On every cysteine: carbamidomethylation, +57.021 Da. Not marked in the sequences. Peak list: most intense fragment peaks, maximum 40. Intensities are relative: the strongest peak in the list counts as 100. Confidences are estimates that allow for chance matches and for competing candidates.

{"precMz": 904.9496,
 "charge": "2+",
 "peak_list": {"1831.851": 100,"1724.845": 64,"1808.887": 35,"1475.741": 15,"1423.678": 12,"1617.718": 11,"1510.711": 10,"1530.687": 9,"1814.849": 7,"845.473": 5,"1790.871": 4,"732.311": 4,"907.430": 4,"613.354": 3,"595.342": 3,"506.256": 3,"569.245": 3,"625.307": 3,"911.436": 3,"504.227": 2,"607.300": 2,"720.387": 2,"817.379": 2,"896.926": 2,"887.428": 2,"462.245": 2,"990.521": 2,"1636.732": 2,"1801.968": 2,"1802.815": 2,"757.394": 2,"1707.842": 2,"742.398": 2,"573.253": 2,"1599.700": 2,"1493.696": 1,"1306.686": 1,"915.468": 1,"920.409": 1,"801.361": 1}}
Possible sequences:
  SSDLTSDLGNVLTSSNAK (fairly confident)
PTMs: none; Molecular formula: C73H125N21O32; Matched intensity: 15%; Cleavages seen: 5 of 17; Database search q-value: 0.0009; Taxon: Mus musculus; Stretches of unproven order: S1-T5, S6-L8, G9-V11, S14-K18
Fragment matches:
1808.887	p
506.256	y5
504.227	b5
607.300	y6
720.387	y7
990.521	y10
573.253	b6-H2O
801.361	b8-H2O

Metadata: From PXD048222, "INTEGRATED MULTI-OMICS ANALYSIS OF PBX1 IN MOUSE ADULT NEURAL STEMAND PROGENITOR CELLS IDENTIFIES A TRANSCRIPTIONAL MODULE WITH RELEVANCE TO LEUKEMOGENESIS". Sample species: Mus musculus. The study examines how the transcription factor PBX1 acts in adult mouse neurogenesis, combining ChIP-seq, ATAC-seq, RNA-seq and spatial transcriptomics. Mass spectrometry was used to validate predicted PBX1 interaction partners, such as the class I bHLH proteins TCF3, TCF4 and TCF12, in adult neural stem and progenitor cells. Enzyme: trypsin. Run on timsTOF Pro 2. Processing: isotope clusters collapsed and converted to charge 1; other peaks left as measured.